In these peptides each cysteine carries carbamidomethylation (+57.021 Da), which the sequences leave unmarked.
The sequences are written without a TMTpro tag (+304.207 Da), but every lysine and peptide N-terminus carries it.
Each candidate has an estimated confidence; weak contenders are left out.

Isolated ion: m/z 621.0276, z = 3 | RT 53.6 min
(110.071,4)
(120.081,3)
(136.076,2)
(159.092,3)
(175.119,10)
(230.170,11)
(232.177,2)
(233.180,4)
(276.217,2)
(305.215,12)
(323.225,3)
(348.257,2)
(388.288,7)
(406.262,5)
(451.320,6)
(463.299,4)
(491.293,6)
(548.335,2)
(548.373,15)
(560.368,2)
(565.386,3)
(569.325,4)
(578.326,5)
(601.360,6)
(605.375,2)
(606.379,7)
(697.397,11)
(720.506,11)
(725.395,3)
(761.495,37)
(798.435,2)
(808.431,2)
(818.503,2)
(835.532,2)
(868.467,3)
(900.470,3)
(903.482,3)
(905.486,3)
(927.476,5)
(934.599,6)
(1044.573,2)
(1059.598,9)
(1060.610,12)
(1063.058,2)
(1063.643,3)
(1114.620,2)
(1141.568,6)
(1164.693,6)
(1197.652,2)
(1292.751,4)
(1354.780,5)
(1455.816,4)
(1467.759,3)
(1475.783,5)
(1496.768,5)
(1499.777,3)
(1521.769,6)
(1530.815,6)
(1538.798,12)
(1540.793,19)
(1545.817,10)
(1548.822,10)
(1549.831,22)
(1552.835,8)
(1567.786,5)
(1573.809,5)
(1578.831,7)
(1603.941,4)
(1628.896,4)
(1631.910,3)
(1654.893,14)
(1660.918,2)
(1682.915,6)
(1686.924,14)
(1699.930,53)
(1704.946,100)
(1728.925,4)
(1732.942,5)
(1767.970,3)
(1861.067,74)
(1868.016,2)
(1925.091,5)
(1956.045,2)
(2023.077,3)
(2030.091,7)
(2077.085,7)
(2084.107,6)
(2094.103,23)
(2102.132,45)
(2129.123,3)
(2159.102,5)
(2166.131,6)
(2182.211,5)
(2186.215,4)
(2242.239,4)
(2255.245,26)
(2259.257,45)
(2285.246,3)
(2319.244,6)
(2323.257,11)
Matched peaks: 175.12 (y1 +R); 720.51 (y3 +KL); 835.53 (y4 +D); 934.60 (y5 +V); 1063.64 (y6 +E); 1164.69 (y7 +T); 1292.75 (y8 +Q); 1455.82 (y9 +Y); 406.26 (b1 +T); 569.33 (b2 +Y); 798.44 (b4 +QT); 927.48 (b5 +E); 1141.57 (b7 +VD); 818.50 (y4-NH3); 1861.07 (parent); 136.08 (imm. Y); 305.22 (whole tag)
Possible identities:
#1 TYQTEVDKLR | fairly high, 90%
Chemical formula: C70[13C]14H139N17[15N]4O25
Calculated monoisotopic mass: 1860.0602 Da
Cleavages seen: 8 of 9
Protein match: CAP-Gly domain-containing linker protein 2 (Clip2, O55156)
Protein's organism: Rattus norvegicus

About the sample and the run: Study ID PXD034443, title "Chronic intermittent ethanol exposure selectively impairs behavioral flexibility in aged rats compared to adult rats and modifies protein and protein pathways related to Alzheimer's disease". The biological source of the sample is Rattus norvegicus. The sample: material: hippocampus; time: young adult (8 weeks old at start); tmt mix: ethanol gavage and water gavage rats; fraction: 2. Proteins were cut into peptides with trypsin. MS used: Q Exactive HF.